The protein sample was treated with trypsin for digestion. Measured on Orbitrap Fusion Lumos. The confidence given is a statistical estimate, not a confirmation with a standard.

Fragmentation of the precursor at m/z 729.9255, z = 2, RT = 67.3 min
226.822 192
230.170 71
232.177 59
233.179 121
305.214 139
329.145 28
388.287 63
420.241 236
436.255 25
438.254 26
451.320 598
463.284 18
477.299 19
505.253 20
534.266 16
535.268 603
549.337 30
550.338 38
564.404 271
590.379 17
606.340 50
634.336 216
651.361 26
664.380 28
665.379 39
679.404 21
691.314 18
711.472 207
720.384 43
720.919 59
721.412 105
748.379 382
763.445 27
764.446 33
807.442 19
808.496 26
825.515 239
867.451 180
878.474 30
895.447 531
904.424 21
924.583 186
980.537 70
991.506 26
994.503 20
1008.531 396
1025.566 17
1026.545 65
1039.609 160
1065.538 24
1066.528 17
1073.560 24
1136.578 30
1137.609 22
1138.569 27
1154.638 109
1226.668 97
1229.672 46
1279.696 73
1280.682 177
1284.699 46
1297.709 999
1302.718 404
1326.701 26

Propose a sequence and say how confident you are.
(+304.21)-DDVNFLK(+304.21)
Est. probability: 99%
Alternative assignments: none close

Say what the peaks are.
305.21: cleaved tag, 329.15: DVN internal, 420.24: b1, 451.32: y1, 535.27: b2, 564.40: y2, 606.34: a3, 634.34: b3, 711.47: y3, 720.38: a4, 720.92: p-H2O++, 721.41: p-NH3++, 748.38: b4, 825.52: y4, 867.45: a5, 895.45: b5, 924.58: y5, 980.54: a6, 991.51: b6-NH3, 1008.53: b6, 1039.61: y6